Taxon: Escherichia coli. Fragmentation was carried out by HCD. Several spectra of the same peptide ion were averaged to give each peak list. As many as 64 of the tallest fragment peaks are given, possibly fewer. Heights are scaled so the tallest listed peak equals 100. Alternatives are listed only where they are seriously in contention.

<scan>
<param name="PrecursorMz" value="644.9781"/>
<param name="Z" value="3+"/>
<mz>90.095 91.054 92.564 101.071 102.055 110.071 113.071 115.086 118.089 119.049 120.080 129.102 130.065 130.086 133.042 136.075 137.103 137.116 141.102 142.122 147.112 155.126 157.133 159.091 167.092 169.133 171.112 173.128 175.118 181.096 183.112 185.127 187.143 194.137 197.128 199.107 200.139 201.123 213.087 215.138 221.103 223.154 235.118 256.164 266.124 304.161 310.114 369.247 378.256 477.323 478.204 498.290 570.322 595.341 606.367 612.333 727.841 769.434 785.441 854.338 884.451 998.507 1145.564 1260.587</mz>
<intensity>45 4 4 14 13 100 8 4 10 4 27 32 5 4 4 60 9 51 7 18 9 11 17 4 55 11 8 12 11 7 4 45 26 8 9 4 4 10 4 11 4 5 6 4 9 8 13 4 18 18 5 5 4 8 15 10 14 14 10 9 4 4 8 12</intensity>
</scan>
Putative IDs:
1. ITPAH(cam)DFNDYEVGK(cam)R(cam) (confidence 20%)
2. ITPAHDFNDYE(cam)VGK(cam)R(cam) (confidence 5%)
3. ITPAHDFND(cam)YEVGK(cam)R(cam) (confidence 5%)
4. ITPAHD(cam)FNDYEVGK(cam)R(cam) (confidence 5%)
5. none of these (confidence 65%)
Positional isomers that this scan does not fully resolve.
Peaks accounted for (first sequence): 215.14 is b2 | 197.13 is b2-H2O | 187.14 is a2 | 478.20 is int(PAH(cam)D) | 102.06 is imm E | 110.07 is imm H | 120.08 is imm F | 136.08 is imm Y